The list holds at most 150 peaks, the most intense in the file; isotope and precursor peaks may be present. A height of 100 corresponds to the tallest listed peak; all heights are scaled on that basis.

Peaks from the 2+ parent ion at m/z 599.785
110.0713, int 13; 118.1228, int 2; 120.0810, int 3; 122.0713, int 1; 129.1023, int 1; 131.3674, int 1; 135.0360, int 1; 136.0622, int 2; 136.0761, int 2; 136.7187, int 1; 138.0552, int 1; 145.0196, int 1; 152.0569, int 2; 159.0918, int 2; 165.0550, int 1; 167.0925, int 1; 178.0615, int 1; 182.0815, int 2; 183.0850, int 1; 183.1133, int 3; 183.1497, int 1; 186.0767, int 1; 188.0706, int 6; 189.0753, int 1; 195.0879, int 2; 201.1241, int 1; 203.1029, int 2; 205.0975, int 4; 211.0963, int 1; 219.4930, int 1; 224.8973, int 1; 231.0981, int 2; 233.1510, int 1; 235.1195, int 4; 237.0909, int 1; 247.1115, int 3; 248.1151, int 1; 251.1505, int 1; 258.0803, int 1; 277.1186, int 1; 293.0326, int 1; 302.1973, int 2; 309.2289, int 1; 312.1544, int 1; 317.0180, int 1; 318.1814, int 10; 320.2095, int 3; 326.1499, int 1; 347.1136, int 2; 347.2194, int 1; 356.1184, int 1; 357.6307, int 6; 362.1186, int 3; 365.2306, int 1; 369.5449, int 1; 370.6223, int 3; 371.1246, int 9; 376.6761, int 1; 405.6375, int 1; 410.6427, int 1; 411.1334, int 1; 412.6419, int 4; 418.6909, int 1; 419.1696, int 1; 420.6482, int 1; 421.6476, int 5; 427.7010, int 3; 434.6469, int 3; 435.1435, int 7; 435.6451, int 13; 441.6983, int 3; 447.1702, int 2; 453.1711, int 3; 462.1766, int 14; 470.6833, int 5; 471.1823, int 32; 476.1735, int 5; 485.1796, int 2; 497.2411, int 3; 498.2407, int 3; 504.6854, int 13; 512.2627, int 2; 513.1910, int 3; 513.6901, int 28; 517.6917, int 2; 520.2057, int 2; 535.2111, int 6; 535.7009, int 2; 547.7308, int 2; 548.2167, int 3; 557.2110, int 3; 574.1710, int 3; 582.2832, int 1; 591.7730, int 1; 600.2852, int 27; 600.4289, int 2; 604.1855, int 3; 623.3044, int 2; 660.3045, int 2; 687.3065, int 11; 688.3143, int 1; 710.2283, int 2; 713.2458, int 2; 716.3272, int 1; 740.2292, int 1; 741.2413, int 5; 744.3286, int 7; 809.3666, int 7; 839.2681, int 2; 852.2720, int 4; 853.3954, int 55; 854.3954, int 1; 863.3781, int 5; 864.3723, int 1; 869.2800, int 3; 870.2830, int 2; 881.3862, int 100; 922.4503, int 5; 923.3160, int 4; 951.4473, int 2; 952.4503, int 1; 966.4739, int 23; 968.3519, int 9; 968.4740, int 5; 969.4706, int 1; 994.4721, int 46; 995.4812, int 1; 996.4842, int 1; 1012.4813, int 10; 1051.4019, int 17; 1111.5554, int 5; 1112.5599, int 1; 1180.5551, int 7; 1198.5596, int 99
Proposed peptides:
1) TEGRQDGHLW (0.99)
Theoretical neutral mass: 1197.5527 Da; Share of listed intensity explained: 50%; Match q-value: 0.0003; Observed mass: 1197.555 Da
Explained peaks: b8 881.3862; precursor 1198.5596; a8 853.3954; b9 994.4721; a9 966.4739; immonium H 110.0713; b6 687.3065; y2 318.1814; b7 744.3286; b8-H2O 863.3781; y8 968.4740; y1 205.0975; immonium W 159.0918; y8-NH3 951.4473; a2 203.1029; b2 231.0981; y4 512.2627; y8-NH3 iso1 952.4503; b9 iso2 996.4842; b9 iso1 995.4812; a8 iso1 854.3954; y8 iso1 969.4706; b6 iso1 688.3143

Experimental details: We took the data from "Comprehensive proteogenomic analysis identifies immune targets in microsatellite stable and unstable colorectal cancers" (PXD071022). The biological material was derived from Homo sapiens. The sample: material: primary tumor tissue (rectum); clinical group: rectum adenocarcinoma; extract: HLA class I peptides (W6/32 immunoprecipitation). Proteolytic digestion was not part of the sample preparation. These spectra were measured on Orbitrap Ascend.